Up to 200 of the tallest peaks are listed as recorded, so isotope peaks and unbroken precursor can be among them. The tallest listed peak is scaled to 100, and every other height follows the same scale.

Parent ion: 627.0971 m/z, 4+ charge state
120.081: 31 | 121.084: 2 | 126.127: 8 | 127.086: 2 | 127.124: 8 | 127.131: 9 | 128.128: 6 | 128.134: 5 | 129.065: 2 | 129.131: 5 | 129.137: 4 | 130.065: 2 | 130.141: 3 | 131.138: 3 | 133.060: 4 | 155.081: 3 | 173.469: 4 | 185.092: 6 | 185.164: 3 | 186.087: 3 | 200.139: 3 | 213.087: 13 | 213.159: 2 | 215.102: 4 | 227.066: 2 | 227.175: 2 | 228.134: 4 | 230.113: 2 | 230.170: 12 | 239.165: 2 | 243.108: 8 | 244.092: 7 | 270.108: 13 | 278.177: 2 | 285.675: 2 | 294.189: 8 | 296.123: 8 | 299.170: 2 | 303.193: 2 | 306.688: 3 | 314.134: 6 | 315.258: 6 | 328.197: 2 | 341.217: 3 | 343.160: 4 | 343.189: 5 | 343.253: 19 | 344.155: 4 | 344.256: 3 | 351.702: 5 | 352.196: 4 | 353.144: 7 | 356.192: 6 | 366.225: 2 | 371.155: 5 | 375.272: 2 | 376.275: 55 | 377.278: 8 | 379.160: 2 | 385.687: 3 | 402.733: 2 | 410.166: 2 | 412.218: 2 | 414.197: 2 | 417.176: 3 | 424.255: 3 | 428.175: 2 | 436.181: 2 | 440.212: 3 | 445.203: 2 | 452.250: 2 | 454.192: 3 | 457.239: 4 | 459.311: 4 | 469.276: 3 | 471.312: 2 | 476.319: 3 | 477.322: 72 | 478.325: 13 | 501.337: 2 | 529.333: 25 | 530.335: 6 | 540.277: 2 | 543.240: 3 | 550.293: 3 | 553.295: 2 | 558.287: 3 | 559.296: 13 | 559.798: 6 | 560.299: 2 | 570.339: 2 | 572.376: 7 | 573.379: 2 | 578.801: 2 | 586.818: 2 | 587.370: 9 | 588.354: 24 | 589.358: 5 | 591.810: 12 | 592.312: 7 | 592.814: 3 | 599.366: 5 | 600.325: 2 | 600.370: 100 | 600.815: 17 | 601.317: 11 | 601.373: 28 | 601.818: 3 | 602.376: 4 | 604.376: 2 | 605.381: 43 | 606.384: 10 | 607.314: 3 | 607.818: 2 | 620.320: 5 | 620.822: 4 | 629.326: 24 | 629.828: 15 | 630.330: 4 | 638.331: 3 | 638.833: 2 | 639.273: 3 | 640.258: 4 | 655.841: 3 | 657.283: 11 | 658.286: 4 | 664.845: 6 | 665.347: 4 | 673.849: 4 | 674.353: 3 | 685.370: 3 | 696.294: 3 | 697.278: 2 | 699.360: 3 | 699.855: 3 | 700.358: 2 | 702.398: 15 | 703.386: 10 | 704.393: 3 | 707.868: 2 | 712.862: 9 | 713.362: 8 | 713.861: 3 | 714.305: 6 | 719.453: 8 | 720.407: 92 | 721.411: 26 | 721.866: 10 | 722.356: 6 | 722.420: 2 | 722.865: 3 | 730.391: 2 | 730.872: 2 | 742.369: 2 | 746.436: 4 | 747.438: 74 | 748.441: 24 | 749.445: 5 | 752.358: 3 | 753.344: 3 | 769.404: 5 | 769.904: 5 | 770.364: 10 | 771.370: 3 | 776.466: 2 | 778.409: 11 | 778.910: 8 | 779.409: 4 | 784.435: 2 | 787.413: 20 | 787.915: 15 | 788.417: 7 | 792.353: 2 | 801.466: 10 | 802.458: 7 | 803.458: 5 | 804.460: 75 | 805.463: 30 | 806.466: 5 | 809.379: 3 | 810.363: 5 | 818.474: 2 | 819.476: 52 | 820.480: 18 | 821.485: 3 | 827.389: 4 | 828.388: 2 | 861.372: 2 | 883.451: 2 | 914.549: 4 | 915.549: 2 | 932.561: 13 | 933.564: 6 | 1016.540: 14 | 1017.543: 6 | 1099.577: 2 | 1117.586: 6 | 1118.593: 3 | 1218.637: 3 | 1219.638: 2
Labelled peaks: [(376.275, "y(1)+ +K[TMT6plex]"), (477.322, "y(2)+ +T"), (239.165, "y(2)++"), (605.381, "y(3)+ +Q"), (303.193, "y(3)++"), (720.407, "y(4)+ +D"), (819.476, "y(5)+ +V"), (932.561, "y(6)+ +L"), (343.253, "b(1)+ +[TMT6plex]-I"), (529.333, "b(2)+ +W"), (600.370, "b(3)+ +A"), (747.438, "b(4)+ +F"), (804.460, "b(5)+ +G"), (1016.540, "b(7)+ +PD"), (1117.586, "b(8)+ +T"), (1218.637, "b(9)+ +T"), (459.311, "y(2)-H2O+"), (587.370, "y(3)-H2O+"), (588.354, "y(3)-NH3+"), (294.189, "y(3)-H2O++"), (702.398, "y(4)-H2O+"), (703.386, "y(4)-NH3+"), (351.702, "y(4)-H2O++"), (352.196, "y(4)-NH3++"), (801.466, "y(5)-H2O+"), (914.549, "y(6)-H2O+"), (1099.577, "b(8)-H2O+"), (315.258, "a(1)+"), (501.337, "a(2)+"), (572.376, "a(3)+"), (776.466, "a(5)+"), (127.086, "GP-CO internal"), (129.065, "GA internal"), (155.081, "GP internal"), (185.092, "PD-CO internal"), (185.164, "LV-CO internal"), (186.087, "AN internal"), (200.139, "NL-CO internal"), (213.087, "PD internal"), (213.159, "LV internal"), (215.102, "VD internal"), (227.175, "LL internal"), (228.134, "NL internal"), (230.113, "QT internal"), (243.108, "GAN internal"), (244.092, "DQ internal"), (270.108, "GPD internal"), (296.123, "PDT-H2O internal"), (299.170, "ANL internal"), (314.134, "PDT internal"), (341.217, "NLL internal"), (343.160, "VDQ internal"), (344.155, "TGAN internal"), (356.192, "GANL internal"), (371.155, "GPDT internal"), (417.176, "FGPD internal"), (543.240, "PDTTGA internal"), (120.081, "Imm-F"), (230.170, "intact tag"), (126.127, "reporter"), (127.124, "reporter"), (127.131, "reporter"), (128.128, "reporter"), (128.134, "reporter"), (129.131, "reporter"), (129.137, "reporter"), (130.141, "reporter"), (131.138, "reporter"), (121.084, "Imm-F isotope"), (344.256, "b(1)+ isotope"), (377.278, "y(1)+ isotope"), (478.325, "y(2)+ isotope"), (530.335, "b(2)+ isotope"), (573.379, "a(3)+ isotope"), (589.358, "y(3)-NH3+ isotope"), (601.373, "b(3)+ isotope"), (602.376, "b(3)+ 2nd isotope"), (606.384, "y(3)+ isotope"), (704.393, "y(4)-NH3+ isotope"), (721.411, "y(4)+ isotope"), (722.420, "y(4)+ 2nd isotope"), (748.441, "b(4)+ isotope"), (749.445, "b(4)+ 2nd isotope"), (805.463, "b(5)+ isotope"), (806.466, "b(5)+ 2nd isotope"), (820.480, "y(5)+ isotope"), (821.485, "y(5)+ 2nd isotope"), (915.549, "y(6)-H2O+ isotope"), (933.564, "y(6)+ isotope"), (1017.543, "b(7)+ isotope"), (1118.593, "b(8)+ isotope"), (1219.638, "b(9)+ isotope")]
Matches: {"[TMT6plex]-IWAFGPDTTGANLLVDQTK[TMT6plex]": "very high, 99%"}
PTMs: a TMT 6/10/11-plex tag on the N-terminus and a TMT 6/10/11-plex tag on K19 | Elemental formula: C109[13C]8H183N25[15N]2O33 | Monoisotopic mass: 2504.3681 Da | Precursor mass error: -3.5 ppm | Bond coverage: 14 of 18 | From protein: Elongation factor 2 (CTHT_0033570, G0S5T7)

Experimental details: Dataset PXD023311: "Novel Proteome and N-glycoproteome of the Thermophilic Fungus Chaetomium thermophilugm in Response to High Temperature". Source species: Thermochaetoides thermophila. Sample conditions: strain: CGMCC 3.17990; material: mycelium; medium: CCM medium; time: 3 days growth; temperature: 30, 50 and 55 °C mixed in one TMT set; fraction: 14. The sample was digested using trypsin. The fragmentation method was HCD, and the measurements were made on Q Exactive Plus.